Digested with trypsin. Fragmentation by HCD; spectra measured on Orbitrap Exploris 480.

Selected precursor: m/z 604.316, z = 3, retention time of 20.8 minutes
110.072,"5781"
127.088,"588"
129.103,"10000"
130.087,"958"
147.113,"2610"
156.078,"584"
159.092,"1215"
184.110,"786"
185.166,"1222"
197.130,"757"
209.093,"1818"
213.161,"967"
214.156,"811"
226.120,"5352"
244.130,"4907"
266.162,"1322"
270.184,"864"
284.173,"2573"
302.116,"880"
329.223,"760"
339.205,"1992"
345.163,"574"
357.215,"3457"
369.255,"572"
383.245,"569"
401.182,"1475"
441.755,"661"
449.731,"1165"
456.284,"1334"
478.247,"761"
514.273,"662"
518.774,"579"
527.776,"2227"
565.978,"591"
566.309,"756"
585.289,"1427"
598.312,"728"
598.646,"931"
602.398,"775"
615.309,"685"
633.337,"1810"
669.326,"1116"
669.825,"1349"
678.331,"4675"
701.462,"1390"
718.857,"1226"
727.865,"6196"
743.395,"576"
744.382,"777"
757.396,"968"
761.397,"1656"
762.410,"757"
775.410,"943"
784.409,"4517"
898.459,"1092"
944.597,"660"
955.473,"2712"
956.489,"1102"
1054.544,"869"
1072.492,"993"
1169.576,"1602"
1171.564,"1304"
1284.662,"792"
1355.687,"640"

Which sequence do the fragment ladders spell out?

With m/z 604.316 and charge 3+, the precursor has a neutral mass of 1809.926 Da.

Start at 19.018 (water plus a proton) and follow the y series from the C-terminus:
y1 147.113: +128.095 = K
y2 284.173: +137.060 = H
y3 383.245: +99.072 = V
y5 633.337: +250.092 = a gap (could be C + F, or S + Y, in either order)
y6 761.397: +128.060 = Q
y7 898.459: +137.062 = H
y8 955.473: +57.014 = G
y9 1054.544: +99.071 = V
y10 1169.576: +115.032 = D
Remaining mass between the last y ion and MH+: 641.36 = an unread stretch

Reading from the N-terminal end, the b series starts at a proton (1.007):
b2 244.130: +243.123 = a gap (could be D + K, or R + S, in either order)
b3 357.215: +113.085 = L/I
b4 456.284: +99.069 = V
b6 757.396: +301.112 = a gap (could be D + W, in either order)

b 456.284 plus y 1169.576 differs from the neutral mass plus two protons by 186.08 = W

These steps get as far as (243.123 Da)LVWDVGHQ(250.092 Da)VHK, leaving the gaps open. Read L as L or I.

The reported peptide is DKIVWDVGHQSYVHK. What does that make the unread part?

243.123 = DK (calculated 243.122)
250.092 = SY (calculated 250.095)
The whole peptide comes to 1809.916 Da, against 1809.926 measured.

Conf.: 99%
Peaks accounted for:
110.07: H immonium
129.10: y(1)-H2O
130.09: y(1)-NH3
147.11: y(1)
159.09: W immonium
185.17: int IV-CO
213.16: int IV
226.12: b(2)-H2O
244.13: b(2)
266.16: y(2)-H2O
284.17: y(2)
302.12: int WD
329.22: a(3)
339.21: b(3)-H2O
357.22: b(3)
383.25: y(3)
401.18: int VWD
449.73: y(7)^2
456.28: b(4)
478.25: y(8)^2
518.77: y(9)-H2O^2
527.78: y(9)^2
585.29: y(10)^2
598.31: parent-H2O^3
598.65: parent-NH3^3
633.34: y(5)
669.33: y(11)-H2O^2
669.83: y(11)-NH3^2
678.33: y(11)^2
718.86: y(12)-H2O^2
727.87: y(12)^2
743.40: y(6)-H2O
757.40: b(6)
761.40: y(6)
775.41: y(13)-H2O^2
784.41: y(13)^2
898.46: y(7)
955.47: y(8)
1054.54: y(9)
1169.58: y(10)